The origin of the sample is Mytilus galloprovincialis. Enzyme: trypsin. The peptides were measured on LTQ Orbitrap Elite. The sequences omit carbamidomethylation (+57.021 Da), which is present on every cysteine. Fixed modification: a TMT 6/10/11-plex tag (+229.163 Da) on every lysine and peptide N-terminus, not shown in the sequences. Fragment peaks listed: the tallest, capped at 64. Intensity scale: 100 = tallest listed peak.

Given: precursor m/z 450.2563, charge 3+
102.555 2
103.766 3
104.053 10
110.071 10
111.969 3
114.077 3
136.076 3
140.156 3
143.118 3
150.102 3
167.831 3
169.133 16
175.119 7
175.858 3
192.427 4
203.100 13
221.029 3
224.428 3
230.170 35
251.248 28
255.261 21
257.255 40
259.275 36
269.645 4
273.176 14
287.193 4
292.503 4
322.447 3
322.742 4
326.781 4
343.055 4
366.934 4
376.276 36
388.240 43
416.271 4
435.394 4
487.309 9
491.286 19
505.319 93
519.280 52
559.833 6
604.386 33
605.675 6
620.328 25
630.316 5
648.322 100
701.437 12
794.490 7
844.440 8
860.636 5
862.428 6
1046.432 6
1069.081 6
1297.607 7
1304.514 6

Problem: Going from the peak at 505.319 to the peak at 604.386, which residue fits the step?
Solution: The separation is 99.067, consistent with valine (V) at residue mass 99.068.

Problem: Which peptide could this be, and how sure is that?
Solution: GTMEPVEK, 99%

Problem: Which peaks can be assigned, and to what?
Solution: y1 (376.28) | y2 (505.32) | y3 (604.39) | y4 (701.44) | b1 (287.19) | b2 (388.24) | b3 (519.28) | b4 (648.32) | b6 (844.44) | y2-H2O (487.31) | b4-H2O (630.32) | a3 (491.29) | a4 (620.33) | M immonium (104.05) | intact tag (230.17)